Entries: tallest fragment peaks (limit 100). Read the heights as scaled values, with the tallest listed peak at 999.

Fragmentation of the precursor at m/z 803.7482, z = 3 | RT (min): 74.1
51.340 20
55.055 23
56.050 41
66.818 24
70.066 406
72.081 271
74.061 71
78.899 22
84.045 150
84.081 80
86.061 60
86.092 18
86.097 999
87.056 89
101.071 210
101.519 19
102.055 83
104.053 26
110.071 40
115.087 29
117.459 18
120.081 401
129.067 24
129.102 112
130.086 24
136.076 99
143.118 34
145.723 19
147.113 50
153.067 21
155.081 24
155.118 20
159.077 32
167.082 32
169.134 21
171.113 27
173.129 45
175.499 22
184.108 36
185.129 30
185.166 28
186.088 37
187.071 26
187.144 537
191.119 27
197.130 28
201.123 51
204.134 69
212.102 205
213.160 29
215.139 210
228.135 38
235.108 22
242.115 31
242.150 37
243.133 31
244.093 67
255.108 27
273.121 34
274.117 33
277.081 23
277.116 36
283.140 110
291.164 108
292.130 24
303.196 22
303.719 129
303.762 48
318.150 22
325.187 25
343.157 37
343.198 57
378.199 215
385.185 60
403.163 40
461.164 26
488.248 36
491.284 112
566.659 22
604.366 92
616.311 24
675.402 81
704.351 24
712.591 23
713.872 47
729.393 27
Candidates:
1. TIQGSFINPNAFEDSLALLSSGK [90%]
Elemental formula: C107H169N27O36
Mass error: +0.2 ppm
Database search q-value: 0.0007
From protein: Threonine dehydrogenase or Mannitol dehydrogenase (Mdh) (FTRO_0013510, A0A3F3GZ18)
Measured neutral mass: 2408.223 Da
Fragment annotation: 147.113 y1, 74.061 y1 2+, 204.134 y2, 291.164 y3, 378.199 y4, 491.284 y5, 604.366 y6, 675.402 y7, 215.139 b2, 343.198 b3, 129.102 y1-H2O, 130.086 y1-NH3, 197.130 b2-H2O, 325.187 b3-H2O, 616.311 b6-H2O, 729.393 b7-H2O, 187.144 a2, 173.129 int SL-CO, 184.108 int NP-CO, 185.129 int LA, 186.088 int QG, 201.123 int SL, 212.102 int NP, 228.135 int IN, 235.108 int SF, 242.150 int IQ, 255.108 int QGS-H2O, 273.121 int QGS, 274.117 int GSF-H2O, 277.116 int FE, 283.140 int PNA, 292.130 int GSF, 70.066 imm(P), 84.045 imm(E-H2O), 84.081 imm(K-NH3), 86.097 imm(L/I), 87.056 imm(N), 101.071 imm(Q), 102.055 imm(E), 120.081 imm(F)

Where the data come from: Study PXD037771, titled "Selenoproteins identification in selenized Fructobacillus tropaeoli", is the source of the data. Source species: Fructobacillus tropaeoli. Digest: trypsin. The measurements used Q Exactive HF as the mass spectrometer and HCD for fragmentation.